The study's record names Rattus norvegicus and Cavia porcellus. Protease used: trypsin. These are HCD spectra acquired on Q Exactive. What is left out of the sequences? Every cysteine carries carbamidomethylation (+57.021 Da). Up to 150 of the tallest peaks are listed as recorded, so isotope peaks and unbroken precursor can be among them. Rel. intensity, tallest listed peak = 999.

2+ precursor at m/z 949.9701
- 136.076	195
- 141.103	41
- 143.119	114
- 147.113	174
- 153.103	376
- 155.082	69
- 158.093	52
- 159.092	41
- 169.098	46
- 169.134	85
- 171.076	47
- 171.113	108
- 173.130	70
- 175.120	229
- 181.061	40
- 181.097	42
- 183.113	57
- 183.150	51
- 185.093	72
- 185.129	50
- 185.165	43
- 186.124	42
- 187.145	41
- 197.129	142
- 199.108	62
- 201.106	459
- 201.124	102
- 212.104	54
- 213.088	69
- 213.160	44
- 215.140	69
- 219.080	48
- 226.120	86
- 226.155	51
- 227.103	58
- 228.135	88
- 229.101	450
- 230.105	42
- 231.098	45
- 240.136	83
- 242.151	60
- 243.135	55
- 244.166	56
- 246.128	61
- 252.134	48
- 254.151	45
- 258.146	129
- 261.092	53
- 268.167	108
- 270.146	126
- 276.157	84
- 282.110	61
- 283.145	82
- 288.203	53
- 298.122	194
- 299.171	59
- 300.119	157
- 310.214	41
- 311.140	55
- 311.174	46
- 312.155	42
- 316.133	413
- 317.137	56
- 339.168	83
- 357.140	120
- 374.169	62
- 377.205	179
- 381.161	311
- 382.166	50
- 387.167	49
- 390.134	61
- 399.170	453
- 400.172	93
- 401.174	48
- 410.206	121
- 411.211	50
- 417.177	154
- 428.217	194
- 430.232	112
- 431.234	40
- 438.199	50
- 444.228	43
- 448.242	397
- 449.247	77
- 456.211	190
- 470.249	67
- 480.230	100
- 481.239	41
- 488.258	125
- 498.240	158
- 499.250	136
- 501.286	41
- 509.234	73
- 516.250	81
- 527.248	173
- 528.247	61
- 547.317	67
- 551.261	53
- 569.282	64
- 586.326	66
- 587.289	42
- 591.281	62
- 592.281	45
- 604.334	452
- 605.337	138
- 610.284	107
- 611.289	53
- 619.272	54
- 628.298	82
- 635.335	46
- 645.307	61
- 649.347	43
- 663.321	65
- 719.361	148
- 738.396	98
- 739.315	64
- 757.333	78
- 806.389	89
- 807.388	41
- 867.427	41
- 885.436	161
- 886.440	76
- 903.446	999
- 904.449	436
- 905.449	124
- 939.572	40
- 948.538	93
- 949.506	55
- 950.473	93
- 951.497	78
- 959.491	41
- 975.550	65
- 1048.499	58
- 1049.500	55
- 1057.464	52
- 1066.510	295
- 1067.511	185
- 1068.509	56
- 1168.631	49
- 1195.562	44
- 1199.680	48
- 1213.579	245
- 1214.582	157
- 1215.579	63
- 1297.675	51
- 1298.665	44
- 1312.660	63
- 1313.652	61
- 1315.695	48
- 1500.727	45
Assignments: 147.113 [y1], 276.157 [y2], 377.205 [y3], 448.242 [y4], 547.317 [y5], 604.334 [y6], 719.361 [y7], 806.389 [y8], 903.446 [y9], 1066.510 [y10], 1213.579 [y11], 1312.660 [y12], 1500.727 [y14], 171.113 [b2], 268.167 [b3], 587.289 [b6], 258.146 [y2-H2O], 430.232 [y4-H2O], 586.326 [y6-H2O], 885.436 [y9-H2O], 1048.499 [y10-H2O], 1195.562 [y11-H2O], 153.103 [b2-H2O], 569.282 [b6-H2O], 143.119 [a2], 228.135 [internal GVA], 282.110 [internal PSD-H2O], 298.122 [internal PMS-H2O], 300.119 [internal PSD], 316.133 [internal PMS], 357.140 [internal PSDG], 410.206 [internal VFY], 456.211 [internal PSDGV], 516.250 [internal PMSTV], 527.248 [internal PSDGVA], 663.321 [internal PMSTVF], 136.076 [imm(Y)], 317.137 [internal PMS isotope], 411.211 [internal VFY isotope], 431.234 [y4-H2O isotope], 449.247 [y4 isotope], 605.337 [y6 isotope], 807.388 [y8 isotope], 886.440 [y9-H2O isotope], 904.449 [y9 isotope], 905.449 [y9 2nd isotope], 1049.500 [y10-H2O isotope], 1067.511 [y10 isotope], 1068.509 [y10 2nd isotope], 1214.582 [y11 isotope], 1215.579 [y11 2nd isotope], 1313.652 [y12 isotope]
Peptide matches:
- AVPMSTVFYPSDGVATEK: confident
Modified residues: none | Formula: C85H131N19O28S | Precursor error: +6.6 ppm | Share of listed intensity explained: 50% | Cleavages seen: 15 of 17 | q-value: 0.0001 | Taxon: Cavia porcellus | Residues whose order the peaks leave open: A1-V2, S5-T6